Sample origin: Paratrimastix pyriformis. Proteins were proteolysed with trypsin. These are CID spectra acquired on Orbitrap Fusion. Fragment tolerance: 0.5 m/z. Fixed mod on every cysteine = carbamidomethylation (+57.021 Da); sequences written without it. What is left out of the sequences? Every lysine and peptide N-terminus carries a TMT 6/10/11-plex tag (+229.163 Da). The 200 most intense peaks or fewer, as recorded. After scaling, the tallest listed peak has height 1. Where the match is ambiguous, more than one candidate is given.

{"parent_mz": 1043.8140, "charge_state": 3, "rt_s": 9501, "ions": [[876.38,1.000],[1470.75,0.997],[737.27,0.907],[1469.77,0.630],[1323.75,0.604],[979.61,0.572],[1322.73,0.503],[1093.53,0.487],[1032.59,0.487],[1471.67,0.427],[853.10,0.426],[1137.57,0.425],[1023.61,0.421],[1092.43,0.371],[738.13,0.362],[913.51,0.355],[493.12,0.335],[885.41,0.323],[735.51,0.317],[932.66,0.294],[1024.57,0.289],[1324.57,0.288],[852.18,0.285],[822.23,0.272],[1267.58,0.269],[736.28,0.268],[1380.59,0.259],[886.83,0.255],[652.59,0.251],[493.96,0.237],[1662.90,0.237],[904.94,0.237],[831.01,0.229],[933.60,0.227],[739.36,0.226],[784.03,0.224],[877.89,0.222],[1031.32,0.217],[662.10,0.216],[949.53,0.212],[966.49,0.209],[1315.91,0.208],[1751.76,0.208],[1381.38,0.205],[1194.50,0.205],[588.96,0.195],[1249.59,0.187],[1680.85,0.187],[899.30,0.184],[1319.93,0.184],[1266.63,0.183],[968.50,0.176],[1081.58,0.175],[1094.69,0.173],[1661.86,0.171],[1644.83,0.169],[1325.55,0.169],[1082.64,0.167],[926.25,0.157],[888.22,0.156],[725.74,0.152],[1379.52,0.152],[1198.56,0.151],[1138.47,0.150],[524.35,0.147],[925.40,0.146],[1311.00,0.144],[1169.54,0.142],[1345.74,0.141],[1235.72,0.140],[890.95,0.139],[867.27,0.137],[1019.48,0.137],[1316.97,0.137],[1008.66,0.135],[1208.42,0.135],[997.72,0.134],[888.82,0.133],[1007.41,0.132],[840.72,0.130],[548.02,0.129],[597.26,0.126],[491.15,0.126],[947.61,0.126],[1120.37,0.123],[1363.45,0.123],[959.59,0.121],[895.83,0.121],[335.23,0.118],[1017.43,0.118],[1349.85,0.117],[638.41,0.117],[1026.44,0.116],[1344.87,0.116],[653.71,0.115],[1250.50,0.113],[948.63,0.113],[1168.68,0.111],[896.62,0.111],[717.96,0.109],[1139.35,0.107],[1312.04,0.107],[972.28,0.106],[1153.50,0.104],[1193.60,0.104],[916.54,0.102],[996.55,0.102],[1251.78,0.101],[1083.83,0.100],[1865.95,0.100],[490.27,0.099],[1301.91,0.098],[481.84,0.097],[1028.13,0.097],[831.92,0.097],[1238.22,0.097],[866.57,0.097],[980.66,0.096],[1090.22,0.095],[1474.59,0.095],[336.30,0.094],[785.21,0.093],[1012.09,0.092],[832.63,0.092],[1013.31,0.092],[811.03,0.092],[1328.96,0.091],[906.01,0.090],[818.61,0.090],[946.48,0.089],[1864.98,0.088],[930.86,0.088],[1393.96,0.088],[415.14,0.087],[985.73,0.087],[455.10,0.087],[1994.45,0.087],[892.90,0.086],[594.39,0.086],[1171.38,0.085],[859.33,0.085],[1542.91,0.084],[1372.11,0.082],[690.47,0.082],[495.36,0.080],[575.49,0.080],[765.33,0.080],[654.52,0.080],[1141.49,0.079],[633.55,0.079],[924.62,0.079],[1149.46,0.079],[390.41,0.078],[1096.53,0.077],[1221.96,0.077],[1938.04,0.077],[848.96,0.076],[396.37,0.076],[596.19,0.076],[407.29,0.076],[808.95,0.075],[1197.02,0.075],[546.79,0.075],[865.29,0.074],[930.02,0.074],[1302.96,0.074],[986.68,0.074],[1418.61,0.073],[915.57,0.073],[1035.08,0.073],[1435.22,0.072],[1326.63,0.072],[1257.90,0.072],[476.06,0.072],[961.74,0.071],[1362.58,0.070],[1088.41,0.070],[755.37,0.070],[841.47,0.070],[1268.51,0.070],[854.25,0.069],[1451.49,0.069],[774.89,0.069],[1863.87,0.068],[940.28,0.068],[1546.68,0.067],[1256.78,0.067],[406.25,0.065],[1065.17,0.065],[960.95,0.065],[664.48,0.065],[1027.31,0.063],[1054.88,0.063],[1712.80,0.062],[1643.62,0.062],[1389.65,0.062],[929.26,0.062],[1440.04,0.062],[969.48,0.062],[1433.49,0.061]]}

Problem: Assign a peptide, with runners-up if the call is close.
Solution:
#1 CGGDCSLLTEFPLALENGNDPFSACR (confidence 99%)

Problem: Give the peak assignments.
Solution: {"335.23": "y2", "406.25": "y3", "493.12": "y4", "737.27": "y6", "966.49": "y8", "1023.61": "y9", "1137.57": "y10", "1266.63": "y11", "1379.52": "y12", "831.01": "y15^2", "1019.48": "y18^2", "390.41": "b1", "866.57": "b6", "979.61": "b7", "1092.43": "b8", "1193.60": "b9", "1322.73": "b10", "1469.77": "b11", "735.51": "b11^2", "840.72": "b13^2", "876.38": "b14^2", "1863.87": "b15", "932.66": "b15^2", "1249.59": "y11-NH3", "738.13": "y6 iso1", "980.66": "b7 iso1", "1024.57": "y9 iso1", "1138.47": "y10 iso1", "1250.50": "y11-NH3 iso1", "1864.98": "b15 iso1"}